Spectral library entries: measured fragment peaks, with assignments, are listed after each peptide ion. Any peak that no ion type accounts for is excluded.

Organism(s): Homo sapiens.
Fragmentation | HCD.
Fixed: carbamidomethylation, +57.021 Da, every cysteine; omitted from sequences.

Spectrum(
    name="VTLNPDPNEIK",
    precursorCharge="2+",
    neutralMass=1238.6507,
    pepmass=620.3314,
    mz_values=np.array([129.10, 130.09, 147.11, 173.13, 183.11, 187.14, 197.13, 200.14, 201.12, 212.10, 213.09, 215.14, 228.13, 260.20, 296.20, 314.21, 327.13, 329.18, 341.15, 371.23, 389.24, 400.26, 406.71, 411.22, 426.23, 428.25, 454.23, 463.73, 553.22, 582.32, 583.31, 600.33, 666.31, 715.36, 794.41, 795.39, 812.41, 909.44, 926.46, 1039.54]),
    intensity_values=np.array([3, 2, 6, 18, 19, 10, 1, 6, 25, 6, 2, 8, 17, 7, 25, 2, 1, 9, 14, 3, 1, 2, 16, 2, 2, 8, 8, 6, 8, 2, 3, 93, 11, 7, 1, 2, 100, 6, 36, 20]),
    assignment=["y1-H2O", "y1-NH3", "y1", "a2", "b2-H2O", "int(TL-CO)", "int(TL-H2O)", "int(LN-CO)", "b2", "int(NP)", "int(PD)", "int(TL)", "int(LN)", "y2", "b3-H2O", "b3", "int(NPD)", "int(TLN)", "int(PNE)", "y3-H2O", "y3", "a4", "y7(2+)", "b4-NH3", "int(TLNP)", "b4", "int(PNEI)", "y8(2+)", "int(PDPNE)", "y5-H2O", "y5-NH3", "y5", "int(PDPNEI)", "y6", "y7-H2O", "y7-NH3", "y7", "y8-NH3", "y8", "y9"]
)
Confidence: 99%

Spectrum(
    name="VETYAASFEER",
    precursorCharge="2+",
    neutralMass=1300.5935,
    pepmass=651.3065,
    mz_values=np.array([120.08, 136.08, 158.09, 175.12, 201.12, 207.11, 213.09, 229.12, 231.10, 235.11, 237.12, 247.11, 265.12, 287.14, 304.16, 312.16, 318.15, 330.17, 336.16, 433.21, 528.25, 580.28, 649.30, 667.31, 720.33, 738.35, 791.37, 809.38, 972.45, 1055.48, 1073.49, 1184.53, 1202.55]),
    intensity_values=np.array([5, 21, 5, 29, 63, 5, 13, 57, 5, 8, 43, 4, 17, 4, 39, 24, 10, 13, 12, 8, 4, 16, 5, 60, 8, 100, 7, 100, 41, 5, 63, 4, 4]),
    assignment=["Imm-F", "Imm-Y", "y1-NH3", "y1", "a2", "int(YA-CO)", "int(ET-H2O)", "b2", "int(ET)", "int(YA)", "int(TY-CO)", "int(TY-H2O)", "int(TY)", "y2-NH3", "y2", "b3-H2O", "int(TYA-H2O)", "b3", "int(TYA)", "y3", "y9-H2O(2+)", "y4", "y5-H2O", "y5", "y6-H2O", "y6", "y7-H2O", "y7", "y8", "y9-H2O", "y9", "y10-H2O", "y10"]
)
Confidence: 99%

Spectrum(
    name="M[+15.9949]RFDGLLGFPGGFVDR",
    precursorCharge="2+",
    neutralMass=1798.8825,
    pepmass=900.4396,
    mz_values=np.array([120.08, 175.12, 212.10, 263.10, 286.14, 290.15, 320.12, 359.17, 389.21, 433.21, 593.31, 650.33, 747.38, 891.93, 894.44, 1064.55]),
    intensity_values=np.array([15, 15, 3, 5, 8, 16, 34, 6, 14, 8, 5, 5, 100, 6, 6, 18]),
    assignment=["Imm-F", "y1", "int(PGG)", "int(FD)", "int(DGL)", "y2", "int(FDG)", "int(GFPG)", "y3", "int(FDGL)", "y5", "y6", "y7", "p-NH3(2+)", "y8", "y10"]
)
Confidence: 90%

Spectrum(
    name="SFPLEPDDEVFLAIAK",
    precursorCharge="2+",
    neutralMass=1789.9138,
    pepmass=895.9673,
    mz_values=np.array([129.10, 147.11, 207.11, 218.15, 235.11, 331.24, 332.16, 340.19, 402.27, 515.35, 574.28, 662.42, 778.91, 779.40, 852.45, 1005.56, 1217.64, 1346.69]),
    intensity_values=np.array([3, 4, 20, 8, 5, 4, 17, 80, 9, 4, 5, 7, 27, 29, 16, 13, 100, 22]),
    assignment=["y1-H2O", "y1", "a2", "y2", "b2", "y3", "b3", "int(PLE)", "y4", "y5", "b5", "y6", "y14(2+)", "y14(2+) iso1", "y15(2+)", "y9", "y11", "y12"]
)
Confidence: 99%

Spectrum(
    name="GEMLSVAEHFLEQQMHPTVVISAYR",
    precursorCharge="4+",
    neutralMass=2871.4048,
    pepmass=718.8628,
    mz_values=np.array([110.07, 120.08, 136.08, 143.12, 159.08, 171.11, 175.12, 187.07, 201.12, 217.14, 245.13, 318.11, 496.25, 609.34, 686.02, 708.41, 752.72, 785.74, 814.75, 829.93, 852.45, 886.47, 896.13, 960.00, 1005.58, 1028.53]),
    intensity_values=np.array([16, 16, 17, 29, 36, 23, 18, 51, 14, 58, 28, 49, 28, 12, 11, 10, 23, 23, 100, 18, 52, 24, 50, 20, 68, 15]),
    assignment=["Imm-H", "Imm-F", "Imm-Y", "int(VA-CO)", "a2", "int(VA)", "y1", "b2", "int(LS)", "int(ML-CO)", "int(ML)", "b3", "y4", "y5", "y17(3+)", "y6", "y19(3+)", "y20(3+)", "y21(3+)", "y14(2+)", "y22(3+)", "y15(2+)", "y23(3+)", "y16(2+)", "y9", "y17(2+)"]
)
Confidence: 99%

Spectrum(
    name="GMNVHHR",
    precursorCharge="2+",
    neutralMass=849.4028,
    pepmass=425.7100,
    mz_values=np.array([110.07, 112.09, 158.09, 161.07, 175.12, 186.12, 189.07, 214.12, 246.09, 274.66, 275.12, 286.09, 294.17, 295.15, 303.11, 312.18, 323.17, 331.68, 351.18, 397.20, 402.18, 416.70, 417.20, 432.21, 449.24, 511.25, 531.28, 539.24, 548.30, 645.32, 648.30, 662.35, 676.30]),
    intensity_values=np.array([16, 2, 3, 44, 58, 12, 25, 2, 5, 9, 7, 2, 7, 2, 38, 63, 6, 28, 5, 15, 7, 3, 9, 5, 100, 11, 2, 8, 37, 16, 7, 80, 6]),
    assignment=["Imm-H", "Imm-R-NH3", "y1-NH3", "a2", "y1", "int(NV-CO)", "b2", "int(NV)", "int(MN)", "y4(2+)", "int(HH)", "b3-NH3", "y2-H2O", "y2-NH3", "b3", "y2", "y5-NH3(2+)", "y5(2+)", "int(NVH)", "y6(2+)", "b4", "p-H2O(2+)", "p-NH3(2+)", "y3-NH3", "y3", "a5", "y4-NH3", "b5", "y4", "y5-NH3", "a6", "y5", "b6"]
)
Confidence: 99%